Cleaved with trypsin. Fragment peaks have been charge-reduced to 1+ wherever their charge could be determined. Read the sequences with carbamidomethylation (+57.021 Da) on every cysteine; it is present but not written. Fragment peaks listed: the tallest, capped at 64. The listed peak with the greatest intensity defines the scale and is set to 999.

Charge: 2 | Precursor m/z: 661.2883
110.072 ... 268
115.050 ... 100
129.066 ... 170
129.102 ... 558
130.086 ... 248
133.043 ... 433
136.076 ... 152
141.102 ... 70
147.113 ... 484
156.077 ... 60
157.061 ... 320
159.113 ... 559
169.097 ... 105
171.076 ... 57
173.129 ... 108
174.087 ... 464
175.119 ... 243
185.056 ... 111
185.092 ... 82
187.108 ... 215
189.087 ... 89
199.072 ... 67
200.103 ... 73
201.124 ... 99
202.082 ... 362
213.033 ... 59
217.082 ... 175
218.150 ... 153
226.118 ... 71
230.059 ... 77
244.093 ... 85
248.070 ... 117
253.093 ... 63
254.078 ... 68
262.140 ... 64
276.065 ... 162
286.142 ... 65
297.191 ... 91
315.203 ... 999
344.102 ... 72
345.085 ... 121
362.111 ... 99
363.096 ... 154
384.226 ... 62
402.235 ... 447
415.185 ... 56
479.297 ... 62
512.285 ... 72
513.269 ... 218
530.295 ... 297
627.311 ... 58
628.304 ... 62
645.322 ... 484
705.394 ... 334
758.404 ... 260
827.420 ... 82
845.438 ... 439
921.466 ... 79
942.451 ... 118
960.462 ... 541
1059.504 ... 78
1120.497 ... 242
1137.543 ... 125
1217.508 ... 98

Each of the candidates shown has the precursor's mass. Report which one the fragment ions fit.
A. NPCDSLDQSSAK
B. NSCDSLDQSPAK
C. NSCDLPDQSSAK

B, peptide NSCDSLDQSPAK. A count of matched b and y ions gives 2 for A, 12 for B and 7 for C.

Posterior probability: 0.99
Fragment matches: 129.102 = y1-H2O; 130.086 = y1-NH3; 133.043 = imm C(cam); 141.102 = int(PA-CO); 147.113 = y1; 169.097 = int(PA); 174.087 = a2; 185.056 = b2-NH3; 185.092 = int(SP); 201.124 = y2-NH3; 202.082 = b2; 218.150 = y2; 230.059 = int(SC-H2O); 244.093 = int(DQ); 248.070 = int(SC); 276.065 = int(CD); 297.191 = y3-H2O; 315.203 = y3; 344.102 = b3-H2O; 345.085 = b3-NH3; 362.111 = b3; 363.096 = int(SCD); 384.226 = y4-H2O; 402.235 = y4; 512.285 = y5-H2O; 513.269 = y5-NH3; 530.295 = y5; 627.311 = y6-H2O; 645.322 = y6; 758.404 = y7; 827.420 = y8-H2O; 845.438 = y8; 942.451 = y9-H2O; 960.462 = y9; 1120.497 = y10